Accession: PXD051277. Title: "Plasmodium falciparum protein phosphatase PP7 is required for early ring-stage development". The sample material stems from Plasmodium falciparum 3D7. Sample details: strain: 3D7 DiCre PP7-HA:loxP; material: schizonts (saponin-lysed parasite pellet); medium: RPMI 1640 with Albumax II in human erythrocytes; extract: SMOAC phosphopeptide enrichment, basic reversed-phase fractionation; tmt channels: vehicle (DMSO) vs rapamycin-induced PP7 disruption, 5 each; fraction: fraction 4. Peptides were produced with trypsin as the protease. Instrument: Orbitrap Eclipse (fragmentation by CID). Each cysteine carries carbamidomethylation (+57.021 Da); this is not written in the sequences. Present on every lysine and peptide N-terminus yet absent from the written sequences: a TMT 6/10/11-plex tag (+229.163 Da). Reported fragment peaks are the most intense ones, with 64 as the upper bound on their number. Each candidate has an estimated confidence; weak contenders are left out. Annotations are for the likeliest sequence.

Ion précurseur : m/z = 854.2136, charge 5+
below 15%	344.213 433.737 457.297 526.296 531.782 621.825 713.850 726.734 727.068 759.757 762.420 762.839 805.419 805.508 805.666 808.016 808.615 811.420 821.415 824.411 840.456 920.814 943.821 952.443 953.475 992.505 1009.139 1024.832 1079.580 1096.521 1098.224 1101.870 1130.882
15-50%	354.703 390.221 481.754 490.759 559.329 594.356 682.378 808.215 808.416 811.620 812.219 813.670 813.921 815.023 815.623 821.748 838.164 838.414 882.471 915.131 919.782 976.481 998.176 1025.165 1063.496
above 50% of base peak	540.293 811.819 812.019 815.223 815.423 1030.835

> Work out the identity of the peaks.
{"762.420": "y4", "682.378": "y7^2 +EKD", "726.734": "y12^3", "759.757": "y13^3 +V", "840.456": "y15^3 +NQ", "915.131": "y17^3 +GS(ph)", "953.475": "y18^3 +D", "1009.139": "y19^3 +S(ph)", "1063.496": "y20^3 +Y", "1096.521": "y21^3 +V", "344.213": "b1 +N", "457.297": "b2 +I", "594.356": "b3 +H", "354.703": "b4^2 +N", "390.221": "b5^2 +A", "433.737": "b6^2 +S", "490.759": "b7^2 +N", "1079.580": "b8 +V", "540.293": "b8^2", "621.825": "b9^2 +Y", "762.839": "b11^2 +S(ph)D", "481.754": "b7-18^2", "531.782": "b8-17^2", "713.850": "b11-98^2", "727.068": "y12^3 iso1"}

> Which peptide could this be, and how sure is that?
NIHNASNVYS(ph)DGS(ph)NQVVENKDEKDEEQK [near certain, 98%]